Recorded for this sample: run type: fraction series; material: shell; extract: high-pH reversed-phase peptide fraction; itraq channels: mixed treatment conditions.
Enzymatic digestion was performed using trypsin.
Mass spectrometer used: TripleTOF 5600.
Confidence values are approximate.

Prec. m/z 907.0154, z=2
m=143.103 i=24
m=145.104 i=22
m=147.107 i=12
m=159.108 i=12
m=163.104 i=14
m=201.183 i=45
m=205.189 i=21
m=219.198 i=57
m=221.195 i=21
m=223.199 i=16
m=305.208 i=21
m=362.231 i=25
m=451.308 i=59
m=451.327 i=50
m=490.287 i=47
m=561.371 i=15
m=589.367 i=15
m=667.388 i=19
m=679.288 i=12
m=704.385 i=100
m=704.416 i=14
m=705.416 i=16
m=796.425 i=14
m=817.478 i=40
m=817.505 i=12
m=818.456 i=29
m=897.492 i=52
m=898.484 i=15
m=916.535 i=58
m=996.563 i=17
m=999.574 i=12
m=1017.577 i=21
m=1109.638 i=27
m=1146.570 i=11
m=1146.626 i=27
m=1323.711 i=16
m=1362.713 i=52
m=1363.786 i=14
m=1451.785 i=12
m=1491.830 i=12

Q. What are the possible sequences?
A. [iTRAQ8plex]-GQVDLVTETDK[iTRAQ8plex] [very strong]

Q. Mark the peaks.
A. y1 +K[iTRAQ8plex] 451.327, y3 +TD 667.388, y4 +E 796.425, y5 +T 897.492, y6 +V 996.563, y7 +L 1109.638, y9 +VD 1323.711, y10 +Q 1451.785, b1 +[iTRAQ8plex]-G 362.231, b2 +Q 490.287, b3 +V 589.367, b4 +D 704.385, b5 +L 817.478, b6 +V 916.535, b7 +T 1017.577, b8 +E 1146.626, b10 +TD 1362.713, b7-H2O 999.574, a3 561.371, precursor-NH3 2+ 898.484

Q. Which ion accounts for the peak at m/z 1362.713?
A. m/z: 1362.713 | Ion: b10 | Description: the first 10 residues (GQVDLVTETD), charge 1+

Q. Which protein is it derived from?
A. inositol-phosphate phosphatase (Ahy_A04g021090, A0A445DJC2), residues 443 to 453; number of other genes with the same peptide: 1.

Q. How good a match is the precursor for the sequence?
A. The deviation from the calculated m/z of 907.0118 is +4.0 ppm.